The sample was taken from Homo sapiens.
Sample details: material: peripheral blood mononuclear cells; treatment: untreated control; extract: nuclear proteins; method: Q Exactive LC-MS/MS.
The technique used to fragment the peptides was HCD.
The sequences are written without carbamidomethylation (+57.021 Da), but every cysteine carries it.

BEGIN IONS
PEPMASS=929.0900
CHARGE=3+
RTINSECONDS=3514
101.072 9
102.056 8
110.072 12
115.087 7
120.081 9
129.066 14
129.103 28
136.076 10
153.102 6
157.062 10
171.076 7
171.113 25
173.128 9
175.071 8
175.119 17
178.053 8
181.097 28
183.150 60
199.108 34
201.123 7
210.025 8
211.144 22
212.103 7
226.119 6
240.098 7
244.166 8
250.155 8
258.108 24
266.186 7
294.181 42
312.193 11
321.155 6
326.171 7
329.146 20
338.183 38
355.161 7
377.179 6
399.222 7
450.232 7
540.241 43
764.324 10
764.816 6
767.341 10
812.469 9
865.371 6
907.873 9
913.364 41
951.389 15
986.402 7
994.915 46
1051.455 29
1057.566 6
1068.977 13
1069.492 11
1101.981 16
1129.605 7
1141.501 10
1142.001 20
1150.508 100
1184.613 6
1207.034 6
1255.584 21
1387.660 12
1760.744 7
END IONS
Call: SSTPLPTISSSAENTRQN(+0.98)GSNDSDRY 90%
Mods: deamidation on N18
Calculated monoisotopic mass: 2784.2434 Da
Mass error: +1.7 ppm
Matched intensity: 72%
Protein match: Lamina-associated polypeptide 2, isoform alpha (TMPO, P42166)
Residues: 158-183
Neutral mass: 2784.248 Da
Explained peaks: 101.07 immonium Q, 102.06 immonium E, 136.08 immonium Y, 157.06 b2-H2O, 171.11 internal-TP-CO, 173.13 internal-IS-CO, 175.07 b2, 181.10 internal-TP-H2O, 183.15 internal-PL-CO, 199.11 internal-TP, 201.12 internal-IS, 211.14 internal-PL, 258.11 b3-H2O, 294.18 internal-TPL-H2O, 312.19 internal-TPL, 321.16 y2-NH3, 338.18 y2, 355.16 b4-H2O, 399.22 internal-STPL, 540.24 y4, 764.32 y13^2+, 907.87 y16^2+, 913.36 y8, 951.39 y17^2+, 986.40 y18-NH3^2+, 994.92 y18^2+, 1051.46 y19^2+, 1101.98 y20^2+, 1141.50 y21-H2O^2+, 1142.00 y21-NH3^2+, 1150.51 y21^2+, 1207.03 y22^2+, 1255.58 y23^2+